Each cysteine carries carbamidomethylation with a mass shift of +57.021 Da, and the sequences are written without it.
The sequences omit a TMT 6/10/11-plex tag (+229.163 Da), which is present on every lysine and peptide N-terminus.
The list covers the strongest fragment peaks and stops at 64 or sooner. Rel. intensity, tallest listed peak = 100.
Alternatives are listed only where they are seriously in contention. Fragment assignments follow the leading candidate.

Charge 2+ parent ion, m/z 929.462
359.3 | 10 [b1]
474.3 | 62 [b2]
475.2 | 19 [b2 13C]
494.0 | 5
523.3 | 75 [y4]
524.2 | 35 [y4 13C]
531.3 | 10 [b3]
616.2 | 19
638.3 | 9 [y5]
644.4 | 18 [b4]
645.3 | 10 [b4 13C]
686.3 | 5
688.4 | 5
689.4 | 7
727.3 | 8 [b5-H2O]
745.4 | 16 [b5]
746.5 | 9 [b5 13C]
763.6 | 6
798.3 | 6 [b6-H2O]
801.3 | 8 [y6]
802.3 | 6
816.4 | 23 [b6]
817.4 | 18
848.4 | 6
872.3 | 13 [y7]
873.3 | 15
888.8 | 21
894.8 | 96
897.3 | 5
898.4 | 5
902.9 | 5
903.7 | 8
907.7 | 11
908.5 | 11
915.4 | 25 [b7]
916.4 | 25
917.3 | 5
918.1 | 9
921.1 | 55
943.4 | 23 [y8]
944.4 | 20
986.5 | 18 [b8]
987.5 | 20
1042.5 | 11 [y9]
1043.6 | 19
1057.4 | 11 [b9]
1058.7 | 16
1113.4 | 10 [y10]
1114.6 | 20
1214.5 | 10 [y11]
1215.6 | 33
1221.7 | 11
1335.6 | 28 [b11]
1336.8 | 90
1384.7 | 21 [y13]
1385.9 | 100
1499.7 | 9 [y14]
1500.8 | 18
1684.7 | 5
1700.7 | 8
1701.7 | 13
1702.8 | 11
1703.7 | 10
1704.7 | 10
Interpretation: EDGLTAVAAYDYQGR (prob. 99%)
Modified residues: only the fixed ones | Explained intensity: 40% | Bonds covered: 11 of 14 | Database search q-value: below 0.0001 | Protein: Plexin-A1 (Plxna1, P70206) | Position in protein: 429-443 | Residues whose order the peaks leave open: Y12-R15

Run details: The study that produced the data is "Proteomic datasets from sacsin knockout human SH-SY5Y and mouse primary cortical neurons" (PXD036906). Organism of origin: Mus musculus. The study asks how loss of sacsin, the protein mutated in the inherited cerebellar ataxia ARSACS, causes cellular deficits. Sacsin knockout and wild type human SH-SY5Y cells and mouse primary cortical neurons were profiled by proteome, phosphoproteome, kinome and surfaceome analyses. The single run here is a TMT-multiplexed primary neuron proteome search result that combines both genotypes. Digested with trypsin. Peptides were fragmented with CID. Fragments were measured at unit resolution, so match them within 0.5 m/z.